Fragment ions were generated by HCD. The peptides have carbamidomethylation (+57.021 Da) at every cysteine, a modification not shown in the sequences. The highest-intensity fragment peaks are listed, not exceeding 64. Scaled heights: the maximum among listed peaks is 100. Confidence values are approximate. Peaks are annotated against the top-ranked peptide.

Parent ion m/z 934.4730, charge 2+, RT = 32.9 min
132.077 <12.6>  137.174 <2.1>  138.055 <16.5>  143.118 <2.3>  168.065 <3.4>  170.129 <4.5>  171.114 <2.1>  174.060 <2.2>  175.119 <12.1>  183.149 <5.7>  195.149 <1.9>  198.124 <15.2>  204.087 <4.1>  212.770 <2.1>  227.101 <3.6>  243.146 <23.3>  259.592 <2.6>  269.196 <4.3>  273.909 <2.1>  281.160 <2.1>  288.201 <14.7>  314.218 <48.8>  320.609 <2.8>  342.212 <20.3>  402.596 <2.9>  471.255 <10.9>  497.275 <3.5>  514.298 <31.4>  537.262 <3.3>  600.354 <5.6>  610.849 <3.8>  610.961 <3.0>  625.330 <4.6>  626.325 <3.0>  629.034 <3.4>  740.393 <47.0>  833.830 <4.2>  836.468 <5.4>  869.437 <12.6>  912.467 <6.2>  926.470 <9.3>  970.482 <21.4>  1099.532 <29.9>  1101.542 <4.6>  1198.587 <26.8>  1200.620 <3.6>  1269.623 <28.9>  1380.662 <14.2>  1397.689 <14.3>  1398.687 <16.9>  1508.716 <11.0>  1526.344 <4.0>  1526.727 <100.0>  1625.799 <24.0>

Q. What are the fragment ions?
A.
y(1)	175.119
y(2)	288.201
y(4)	514.298
y(6)	740.393
y(7)	869.437
y(8)	970.482
y(9)	1099.532
y(10)	1198.587
y(11)	1269.623
y(12)	1397.689
y(13)	1526.727
y(14)	1625.799
b(2)	243.146
b(3)	342.212
b(4)	471.255
y(4)-NH3	497.275
y(5)-H2O	625.330
y(12)-NH3	1380.662
y(13)-H2O	1508.716
a(3)	314.218
int(AV-CO)	143.118
int(AV)	171.114
int(EP)	227.101
y(12) isotope	1398.687

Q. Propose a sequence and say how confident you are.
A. (+43.01)-AKVEQAVETEPEPELR (secure)

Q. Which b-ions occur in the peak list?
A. b2, b3 and b4.